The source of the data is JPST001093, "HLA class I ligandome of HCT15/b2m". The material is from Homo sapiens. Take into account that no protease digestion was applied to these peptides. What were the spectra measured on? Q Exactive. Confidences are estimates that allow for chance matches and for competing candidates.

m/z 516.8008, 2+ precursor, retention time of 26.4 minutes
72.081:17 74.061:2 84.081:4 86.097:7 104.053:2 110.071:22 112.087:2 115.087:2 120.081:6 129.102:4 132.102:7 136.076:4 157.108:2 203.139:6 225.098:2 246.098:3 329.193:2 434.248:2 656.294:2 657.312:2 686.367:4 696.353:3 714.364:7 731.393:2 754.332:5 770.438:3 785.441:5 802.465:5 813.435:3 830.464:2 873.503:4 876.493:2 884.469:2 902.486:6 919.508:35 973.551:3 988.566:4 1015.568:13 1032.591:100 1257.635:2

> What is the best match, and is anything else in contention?
1. RYRPGTVAL | near certain, 99%

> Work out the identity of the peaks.
1032.59: precursor; 72.08: imm(V); 714.36: b6-NH3; 86.10: imm(L/I); 132.10: y1; 203.14: y2; 802.47: a7; 136.08: imm(Y); 813.44: b7-NH3; 74.06: imm(T); 830.46: b7; 884.47: b8-NH3; 731.39: b6; 112.09: imm(R-NH3); 876.49: y8

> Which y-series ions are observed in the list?
y1, y2 and y8.